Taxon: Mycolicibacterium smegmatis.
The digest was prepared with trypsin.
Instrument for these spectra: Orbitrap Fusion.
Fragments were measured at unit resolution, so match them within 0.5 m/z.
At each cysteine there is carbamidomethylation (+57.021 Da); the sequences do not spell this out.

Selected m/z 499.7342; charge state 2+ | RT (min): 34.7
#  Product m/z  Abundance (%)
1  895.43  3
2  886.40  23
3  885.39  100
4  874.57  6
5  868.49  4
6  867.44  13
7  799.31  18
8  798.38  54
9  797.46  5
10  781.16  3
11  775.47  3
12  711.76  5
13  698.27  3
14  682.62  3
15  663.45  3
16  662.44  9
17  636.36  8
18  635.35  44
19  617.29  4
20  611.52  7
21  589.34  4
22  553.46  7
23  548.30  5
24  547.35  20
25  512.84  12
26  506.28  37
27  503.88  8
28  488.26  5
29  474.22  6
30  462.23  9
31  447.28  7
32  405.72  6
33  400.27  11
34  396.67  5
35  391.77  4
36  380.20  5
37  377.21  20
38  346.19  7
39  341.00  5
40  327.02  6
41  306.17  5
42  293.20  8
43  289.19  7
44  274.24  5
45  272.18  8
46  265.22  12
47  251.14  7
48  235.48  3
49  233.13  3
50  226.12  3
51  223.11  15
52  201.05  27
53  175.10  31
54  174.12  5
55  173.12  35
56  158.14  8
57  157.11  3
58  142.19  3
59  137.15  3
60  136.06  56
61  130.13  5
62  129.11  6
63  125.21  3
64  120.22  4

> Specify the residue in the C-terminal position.
That is arginine (R).

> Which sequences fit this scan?
- ISYEEAMR (confidence 0.99)

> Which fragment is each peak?
immonium Y	136.06
y1-H2O+	157.11
y1-NH3+	158.14
a2+	173.12
y1+	175.10
b2+	201.05
y2-NH3+	289.19
y2+	306.17
b3-H2O+	346.19
y3+	377.21
y4-H2O+	488.26
y4+	506.28
y5-H2O+	617.29
y5+	635.35
y5+ iso1	636.36
y6+	798.38
y6+ iso1	799.31
y7-H2O+	867.44
y7-H2O+ iso1	868.49
y7+	885.39
y7+ iso1	886.40

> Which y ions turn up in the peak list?
y1, y2, y3, y4, y5, y6 and y7.

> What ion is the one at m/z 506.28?
The ion y4+ gives the peak at m/z 506.28; it corresponds to the last 4 residues (EAMR), charge 1+.

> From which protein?
Aspartate--tRNA(Asp/Asn) ligase (aspS, A0QWN3), residues 269 to 276.

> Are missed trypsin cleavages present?
Zero missed sites.